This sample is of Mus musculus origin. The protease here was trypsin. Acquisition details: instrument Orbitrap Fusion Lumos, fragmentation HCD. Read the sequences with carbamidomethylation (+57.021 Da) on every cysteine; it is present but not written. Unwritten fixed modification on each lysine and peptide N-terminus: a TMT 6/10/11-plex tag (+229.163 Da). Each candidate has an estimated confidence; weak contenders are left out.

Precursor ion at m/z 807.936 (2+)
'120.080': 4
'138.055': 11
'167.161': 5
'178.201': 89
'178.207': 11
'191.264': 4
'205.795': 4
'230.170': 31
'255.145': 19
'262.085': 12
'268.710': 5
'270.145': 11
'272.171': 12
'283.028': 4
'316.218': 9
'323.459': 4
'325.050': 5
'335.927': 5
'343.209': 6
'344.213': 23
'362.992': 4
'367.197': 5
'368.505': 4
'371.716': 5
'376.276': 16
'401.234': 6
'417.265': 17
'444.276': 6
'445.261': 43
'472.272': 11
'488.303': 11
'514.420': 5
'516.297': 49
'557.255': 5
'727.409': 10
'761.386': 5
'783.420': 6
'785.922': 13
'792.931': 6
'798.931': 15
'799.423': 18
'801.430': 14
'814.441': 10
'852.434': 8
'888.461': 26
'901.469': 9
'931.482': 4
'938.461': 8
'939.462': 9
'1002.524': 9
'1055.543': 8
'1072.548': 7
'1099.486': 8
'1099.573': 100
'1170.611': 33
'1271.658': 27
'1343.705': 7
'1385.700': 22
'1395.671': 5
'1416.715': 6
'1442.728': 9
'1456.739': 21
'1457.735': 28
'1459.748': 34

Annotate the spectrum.
272.171 → y2 +PR
343.209 → y3 +A
727.409 → y7
814.441 → y8 +S
901.469 → y9 +S
1002.524 → y10 +T
1099.573 → y11 +P
1170.611 → y12 +A
1271.658 → y13 +T
344.213 → b1 +N
445.261 → b2 +T
516.297 → b3 +A
801.430 → b6 +PTS
888.461 → b7 +S
1072.548 → b9 +PS
1343.705 → b12 +VTA
255.145 → y2-NH3
783.420 → b6-H2O
316.218 → a1
417.265 → a2
488.303 → a3
798.931 → p-H2O^2
799.423 → p-NH3^2
270.145 → internal TAP
557.255 → internal PTSSPS
230.170 → cleaved tag

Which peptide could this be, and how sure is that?
NTAPTSSPSVTAPR [99%]

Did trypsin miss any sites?
No missed cleavages.